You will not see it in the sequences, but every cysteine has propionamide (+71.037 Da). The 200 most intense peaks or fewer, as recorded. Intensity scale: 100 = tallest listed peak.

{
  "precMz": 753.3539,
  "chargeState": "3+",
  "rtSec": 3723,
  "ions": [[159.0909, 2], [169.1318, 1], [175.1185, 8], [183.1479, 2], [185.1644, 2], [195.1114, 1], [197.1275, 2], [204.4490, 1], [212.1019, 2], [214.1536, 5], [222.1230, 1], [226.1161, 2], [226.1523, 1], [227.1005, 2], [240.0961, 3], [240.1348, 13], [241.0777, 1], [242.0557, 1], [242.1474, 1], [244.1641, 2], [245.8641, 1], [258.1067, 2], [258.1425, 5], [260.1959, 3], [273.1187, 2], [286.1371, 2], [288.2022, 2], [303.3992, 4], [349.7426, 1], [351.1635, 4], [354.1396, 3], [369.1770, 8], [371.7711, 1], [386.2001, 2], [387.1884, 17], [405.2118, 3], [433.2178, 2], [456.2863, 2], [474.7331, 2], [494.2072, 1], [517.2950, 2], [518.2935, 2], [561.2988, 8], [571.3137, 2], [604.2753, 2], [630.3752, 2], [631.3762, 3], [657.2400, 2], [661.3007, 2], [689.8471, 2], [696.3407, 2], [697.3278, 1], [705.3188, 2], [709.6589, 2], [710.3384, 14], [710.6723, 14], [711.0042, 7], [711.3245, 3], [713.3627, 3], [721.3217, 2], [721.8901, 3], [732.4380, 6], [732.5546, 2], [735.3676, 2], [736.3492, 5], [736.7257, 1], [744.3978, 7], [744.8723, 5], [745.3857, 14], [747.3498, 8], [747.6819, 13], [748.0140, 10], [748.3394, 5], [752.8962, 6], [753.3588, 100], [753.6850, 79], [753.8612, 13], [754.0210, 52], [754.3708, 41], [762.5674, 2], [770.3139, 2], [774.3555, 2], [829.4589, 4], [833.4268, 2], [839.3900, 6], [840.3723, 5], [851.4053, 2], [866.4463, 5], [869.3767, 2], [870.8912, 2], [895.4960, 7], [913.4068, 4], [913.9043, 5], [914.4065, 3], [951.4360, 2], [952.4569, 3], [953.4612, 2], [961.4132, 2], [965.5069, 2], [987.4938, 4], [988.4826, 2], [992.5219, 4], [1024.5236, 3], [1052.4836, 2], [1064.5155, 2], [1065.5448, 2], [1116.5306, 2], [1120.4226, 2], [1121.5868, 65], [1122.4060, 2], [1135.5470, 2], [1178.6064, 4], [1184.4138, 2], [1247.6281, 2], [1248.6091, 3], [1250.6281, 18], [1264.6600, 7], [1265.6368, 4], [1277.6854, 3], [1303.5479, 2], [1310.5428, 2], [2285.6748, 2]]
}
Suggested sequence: EFRPFRDEENVGAMNQYR
Confidence: 90%
Mods: none
Formula: C97H144N30O31S
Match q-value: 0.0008
Taxon: Homo sapiens
Observed mass: 2257.040 Da
Stretches of unproven order: E1-R3, P4-R6, N10-V11, G12-A13, M14-Y17
Fragment assignments: y1 at 175.1185, b3 at 433.2178, b7^2 at 474.7331, b11^2 at 710.3384, y5 at 711.3245, p-H2O^3 at 747.3498, p-NH3^3 at 747.6819, p-NH3^3 isotope at 748.0140, b13^2 at 774.3555, b6 at 833.4268, y7 at 839.3900, y15^2 at 913.4068, y15^2 isotope at 913.9043, y15^2 2nd isotope at 914.4065, y9 at 1052.4836, b10-NH3 at 1303.5479

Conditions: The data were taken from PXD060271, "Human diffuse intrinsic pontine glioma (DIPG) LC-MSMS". Origin (species): Homo sapiens. Proteins were subjected to digestion with trypsin. Which instrument and fragmentation? Q Exactive HF and HCD.